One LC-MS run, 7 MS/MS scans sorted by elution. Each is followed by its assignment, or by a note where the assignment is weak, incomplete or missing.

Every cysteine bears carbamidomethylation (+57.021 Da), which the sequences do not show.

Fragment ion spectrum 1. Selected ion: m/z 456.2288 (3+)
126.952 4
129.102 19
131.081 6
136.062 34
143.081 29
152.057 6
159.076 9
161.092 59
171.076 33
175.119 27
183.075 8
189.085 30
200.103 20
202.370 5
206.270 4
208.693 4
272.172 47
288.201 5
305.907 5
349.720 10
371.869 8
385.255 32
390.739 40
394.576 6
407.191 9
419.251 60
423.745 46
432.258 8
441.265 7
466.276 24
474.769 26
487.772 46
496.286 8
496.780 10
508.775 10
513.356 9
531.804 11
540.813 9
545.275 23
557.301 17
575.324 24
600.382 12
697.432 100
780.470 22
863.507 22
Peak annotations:
ion	m/z
y1	175.119
y2	272.172
y3	385.255
y4	513.356
y5	600.382
y6	697.432
b2	189.085
y7-H3PO4	780.470
y7-H3PO4 2+	390.739
y8-H3PO4 2+	441.265
y9-H2O 2+	545.275
y10-H3PO4 2+	540.813
b2-H2O	171.076
a2	161.092
internal-SA-CO	131.081
internal-SA	159.076
internal-AQ	200.103
Rank 1: TSAQTT[Phospho]PSKIPR (99%)
Chemical formula: C54H96N17O22P
Precursor mass error: -0.6 ppm
Explained intensity: 51%
Taxon: Homo sapiens
Stretches of unproven order: T1-S2, A3-T6

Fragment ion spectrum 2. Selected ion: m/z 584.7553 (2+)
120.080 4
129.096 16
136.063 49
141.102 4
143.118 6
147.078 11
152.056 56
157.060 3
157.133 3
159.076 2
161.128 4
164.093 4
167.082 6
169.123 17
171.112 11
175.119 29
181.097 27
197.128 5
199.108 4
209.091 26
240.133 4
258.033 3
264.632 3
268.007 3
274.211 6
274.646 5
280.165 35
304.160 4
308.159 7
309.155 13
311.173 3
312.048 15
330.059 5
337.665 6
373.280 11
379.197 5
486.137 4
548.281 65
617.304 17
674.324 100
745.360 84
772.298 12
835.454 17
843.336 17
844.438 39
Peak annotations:
ion	m/z
y1	175.119
y2	304.160
y4	548.281
y6	772.298
y7	843.336
y5-H3PO4	617.304
y5-H3PO4 2+	309.155
y6-H3PO4	674.324
y6-H3PO4 2+	337.665
y7-H3PO4	745.360
b2-H2O	209.091
b3-H2O	308.159
b4-H2O	379.197
a2	199.108
internal-VA-CO	143.118
internal-VA	171.112
internal-PV	197.128
immonium F	120.080
Rank 1: EPVAGS[Phospho]PFER (99%)
Chemical formula: C48H74N13O19P
Precursor mass error: -0.1 ppm
Explained intensity: 54%
Taxon: Homo sapiens
Stretches of unproven order: E1-V3, G5-S6, P7-F8

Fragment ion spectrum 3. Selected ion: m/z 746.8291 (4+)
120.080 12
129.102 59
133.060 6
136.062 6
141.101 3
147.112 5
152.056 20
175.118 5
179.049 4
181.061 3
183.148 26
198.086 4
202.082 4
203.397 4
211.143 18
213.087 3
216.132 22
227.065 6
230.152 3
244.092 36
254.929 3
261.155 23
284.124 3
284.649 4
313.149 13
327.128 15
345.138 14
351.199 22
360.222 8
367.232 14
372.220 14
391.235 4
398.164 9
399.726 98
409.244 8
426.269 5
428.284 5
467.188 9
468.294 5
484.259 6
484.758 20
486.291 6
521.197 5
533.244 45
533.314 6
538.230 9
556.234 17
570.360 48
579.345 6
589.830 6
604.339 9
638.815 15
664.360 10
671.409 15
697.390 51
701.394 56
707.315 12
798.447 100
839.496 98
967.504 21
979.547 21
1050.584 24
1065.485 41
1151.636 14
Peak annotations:
ion	m/z
y1	175.118
y6	604.339
y7	701.394
y7 2+	351.199
y8	798.447
y8 2+	399.726
b2	230.152
internal-PSQ	313.149
internal-QPDG	398.164
Rank 1: TKDQPDGSSLS[Phospho]PAQS[Phospho]PSQSQPPAASSLR (10%); TKDQPDGS[Phospho]SLS[Phospho]PAQSPSQSQPPAASSLR (5%); T[Phospho]KDQPDGSSLS[Phospho]PAQSPSQSQPPAASSLR (5%); TKDQPDGSSLS[Phospho]PAQSPSQS[Phospho]QPPAASSLR (5%); other (75%)
Same sequence; the site is what is uncertain.

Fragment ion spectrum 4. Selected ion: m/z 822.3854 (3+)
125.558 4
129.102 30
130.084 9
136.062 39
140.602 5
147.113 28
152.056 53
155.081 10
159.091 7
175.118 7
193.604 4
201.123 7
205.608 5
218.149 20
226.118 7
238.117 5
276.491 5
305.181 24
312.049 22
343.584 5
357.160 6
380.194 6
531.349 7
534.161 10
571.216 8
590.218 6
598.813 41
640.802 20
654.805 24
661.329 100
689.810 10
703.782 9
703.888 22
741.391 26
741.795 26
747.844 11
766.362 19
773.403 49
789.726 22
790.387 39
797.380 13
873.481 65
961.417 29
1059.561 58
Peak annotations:
ion	m/z
y1	147.113
y2	218.149
y3	305.181
y7	661.329
y9	873.481
y10	1059.561
y11 2+	598.813
y13 2+	703.888
b2	201.123
y1-H2O	129.102
y1-NH3	130.084
y5-H2O 2+	238.117
b10-H3PO4	961.417
b13-H3PO4 2+	654.805
b14-H3PO4 2+	747.844
b15-H3PO4 2+	797.380
precursor-H3PO4 3+	789.726
internal-PAG	226.118
internal-PAGM	357.160
immonium W	159.091
Rank 1: LSSESHHGGS[Phospho]PIHWVLPAGMSAK (45%); LSS[Phospho]ESHHGGSPIHWVLPAGMSAK (20%); LSSES[Phospho]HHGGSPIHWVLPAGMSAK (20%); LS[Phospho]SESHHGGSPIHWVLPAGMSAK (5%)
Same sequence; the site is what is uncertain.
Taxon: Homo sapiens

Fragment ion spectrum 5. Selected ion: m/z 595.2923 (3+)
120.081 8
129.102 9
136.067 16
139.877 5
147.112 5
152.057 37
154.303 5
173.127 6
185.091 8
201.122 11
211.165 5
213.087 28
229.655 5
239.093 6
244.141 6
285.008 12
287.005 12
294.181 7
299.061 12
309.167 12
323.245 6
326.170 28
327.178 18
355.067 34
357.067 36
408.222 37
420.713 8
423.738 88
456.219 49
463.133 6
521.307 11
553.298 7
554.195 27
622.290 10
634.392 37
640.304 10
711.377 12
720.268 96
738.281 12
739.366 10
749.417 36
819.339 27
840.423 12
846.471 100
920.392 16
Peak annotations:
ion	m/z
y1	147.112
y2	294.181
y3	408.222
y4	521.307
y5	634.392
y6	749.417
y7	846.471
y7 2+	423.738
b2	244.141
b4	554.195
b6	738.281
y1-H2O	129.102
b3-H3PO4	327.178
b4-H3PO4	456.219
b6-H3PO4	640.304
b6-H2O	720.268
b7-H3PO4	739.366
b7-H2O	819.339
b8-H3PO4	840.423
b8-H2O	920.392
b8-H3PO4 2+	420.713
internal-VT-CO	173.127
internal-PS	185.091
internal-VT	201.122
internal-PD	213.087
internal-PDL	326.170
internal-PDLLN	553.298
immonium F	120.081
Rank 1: RST[Phospho]EPSVTPDLLNFK (65%); RS[Phospho]TEPSVTPDLLNFK (35%)
Same sequence; the site is what is uncertain.
Taxon: Homo sapiens

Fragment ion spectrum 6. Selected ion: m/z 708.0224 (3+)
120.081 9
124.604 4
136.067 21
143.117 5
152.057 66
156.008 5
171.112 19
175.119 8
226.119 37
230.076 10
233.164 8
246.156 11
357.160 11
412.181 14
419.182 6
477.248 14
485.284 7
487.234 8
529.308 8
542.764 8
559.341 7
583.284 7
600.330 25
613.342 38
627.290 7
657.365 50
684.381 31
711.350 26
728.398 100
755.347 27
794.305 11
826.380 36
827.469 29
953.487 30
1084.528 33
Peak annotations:
ion	m/z
y1	175.119
y2	246.156
y5	627.290
y7	755.347
y8	826.380
b2	171.112
b5	487.234
b9	953.487
b10	1084.528
y5-H3PO4	529.308
y7-H3PO4	657.365
y8-H3PO4	728.398
y9-H3PO4	827.469
y12-H3PO4 2+	600.330
b6-NH3	583.284
b7-NH3	711.350
a2	143.117
internal-QP	226.119
internal-PQM	357.160
Rank 1: VAMANIQPQMLVAGATS[Phospho]IAR (50%); VAMANIQPQMLVAGAT[Phospho]SIAR (45%)
Same sequence; the site is what is uncertain.
Taxon: Homo sapiens

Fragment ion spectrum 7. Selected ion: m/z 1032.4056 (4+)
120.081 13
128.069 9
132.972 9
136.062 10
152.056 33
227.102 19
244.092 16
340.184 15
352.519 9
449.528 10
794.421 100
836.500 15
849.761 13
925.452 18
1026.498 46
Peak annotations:
ion	m/z
y7	794.421
y8	925.452
y9	1026.498
b2	244.092
y6-H2O 2+	340.184
b15-H3PO4 2+	849.761
internal-PE	227.102
immonium F	120.081
Rank 1: DQCCS[Phospho]GKGDM[Oxidation]SDEDDENEFFDAPEIITMPENLGHK (30%); DQCCSGKGDM[Oxidation]S[Phospho]DEDDENEFFDAPEIITMPENLGHK (30%); other (40%)
Same sequence; the site is what is uncertain.

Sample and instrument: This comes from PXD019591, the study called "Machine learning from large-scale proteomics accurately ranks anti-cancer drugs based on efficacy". This sample is of Homo sapiens origin. The sample: material: cancer cell line. The digestion used trypsin. The measurements were made on Q Exactive Plus.